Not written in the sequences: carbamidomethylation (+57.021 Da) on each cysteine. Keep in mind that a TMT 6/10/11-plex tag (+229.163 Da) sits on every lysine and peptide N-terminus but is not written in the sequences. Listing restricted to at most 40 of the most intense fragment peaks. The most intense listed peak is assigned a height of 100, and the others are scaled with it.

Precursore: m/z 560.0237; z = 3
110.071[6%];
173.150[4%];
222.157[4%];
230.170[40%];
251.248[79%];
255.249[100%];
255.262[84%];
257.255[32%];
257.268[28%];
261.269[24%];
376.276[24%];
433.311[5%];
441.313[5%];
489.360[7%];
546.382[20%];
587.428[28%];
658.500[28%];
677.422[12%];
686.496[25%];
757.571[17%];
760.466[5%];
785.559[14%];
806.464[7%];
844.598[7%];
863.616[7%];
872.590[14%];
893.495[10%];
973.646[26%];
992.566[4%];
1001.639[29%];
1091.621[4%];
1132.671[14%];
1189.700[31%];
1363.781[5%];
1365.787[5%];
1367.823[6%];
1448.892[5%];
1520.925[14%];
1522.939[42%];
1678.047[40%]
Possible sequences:
1) KVVSEMGIK [very high, 99%]
Mods: only the fixed ones
Formula: C67[13C]12H139N14[15N]3O19S
Error: +1.5 ppm
Protein: Medium-chain acyl-CoA ligase ACSF2, mitochondrial (A0A3Q2E2I4)
Location: 389-397
Fragment ions:
230.170  tag ion
376.276  y1+
489.360  y2+
546.382  y3+
587.428  b1+
658.500  a2+
677.422  y4+
686.496  b2+
757.571  a3+
785.559  b3+
806.464  y5+
844.598  a4+
872.590  b4+
893.495  y6+
973.646  a5+
992.566  y7+
1001.639  b5+
1132.671  b6+
1189.700  b7+
1678.047  p+

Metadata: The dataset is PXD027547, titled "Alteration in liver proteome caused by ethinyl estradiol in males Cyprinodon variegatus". Origin (species): Cyprinodon variegatus. Conditions of this sample: run type: fraction series; material: liver; sex: male; TMT mix: 5 ethinyl estradiol 100 ng/L pools and 5 solvent control (DMSO) pools; time: 7 days exposure. Proteins were proteolysed with trypsin. Spectrometer: LTQ Orbitrap Elite.